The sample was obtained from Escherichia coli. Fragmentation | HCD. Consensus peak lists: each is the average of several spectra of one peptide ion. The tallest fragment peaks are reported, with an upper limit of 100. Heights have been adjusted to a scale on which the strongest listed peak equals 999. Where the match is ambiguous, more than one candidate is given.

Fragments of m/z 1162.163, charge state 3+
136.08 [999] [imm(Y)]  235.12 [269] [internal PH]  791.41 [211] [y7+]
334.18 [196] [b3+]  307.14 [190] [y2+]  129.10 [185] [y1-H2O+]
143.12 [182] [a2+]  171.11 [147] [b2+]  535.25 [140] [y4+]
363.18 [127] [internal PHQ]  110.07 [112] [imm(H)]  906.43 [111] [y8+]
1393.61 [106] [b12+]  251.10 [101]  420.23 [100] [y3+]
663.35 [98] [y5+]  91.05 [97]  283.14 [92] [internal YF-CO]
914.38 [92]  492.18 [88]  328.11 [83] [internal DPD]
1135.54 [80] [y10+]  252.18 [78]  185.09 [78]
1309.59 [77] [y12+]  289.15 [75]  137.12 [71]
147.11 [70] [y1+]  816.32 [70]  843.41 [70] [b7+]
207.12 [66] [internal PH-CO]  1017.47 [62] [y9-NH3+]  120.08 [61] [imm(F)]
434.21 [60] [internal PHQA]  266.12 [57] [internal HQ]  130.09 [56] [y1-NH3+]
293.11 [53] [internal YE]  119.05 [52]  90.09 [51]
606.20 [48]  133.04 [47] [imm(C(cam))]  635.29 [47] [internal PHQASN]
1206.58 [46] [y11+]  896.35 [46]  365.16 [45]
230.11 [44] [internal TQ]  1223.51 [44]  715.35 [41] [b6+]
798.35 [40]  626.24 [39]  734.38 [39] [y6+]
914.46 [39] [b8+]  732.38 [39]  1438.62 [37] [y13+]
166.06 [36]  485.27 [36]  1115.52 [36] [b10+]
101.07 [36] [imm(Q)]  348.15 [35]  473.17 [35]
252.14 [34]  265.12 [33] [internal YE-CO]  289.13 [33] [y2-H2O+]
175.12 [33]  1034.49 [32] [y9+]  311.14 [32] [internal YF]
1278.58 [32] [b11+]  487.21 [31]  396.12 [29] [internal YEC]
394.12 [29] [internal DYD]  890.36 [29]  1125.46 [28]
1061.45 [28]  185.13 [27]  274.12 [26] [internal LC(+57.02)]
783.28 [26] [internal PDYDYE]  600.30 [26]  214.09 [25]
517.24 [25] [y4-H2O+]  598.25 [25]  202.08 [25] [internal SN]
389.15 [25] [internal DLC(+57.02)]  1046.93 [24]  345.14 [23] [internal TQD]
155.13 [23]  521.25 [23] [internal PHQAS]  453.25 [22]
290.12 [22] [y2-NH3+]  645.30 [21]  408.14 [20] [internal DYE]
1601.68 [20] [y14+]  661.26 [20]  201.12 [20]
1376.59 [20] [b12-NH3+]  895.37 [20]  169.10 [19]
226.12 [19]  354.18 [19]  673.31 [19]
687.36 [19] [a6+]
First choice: AVYFPHQASNYDPDYDYECATQDGAKDLC(+57.02)K
Confidence: 99%
Molecular formula: C152H214N38O53S2; Theoretical neutral mass: 3483.4660 Da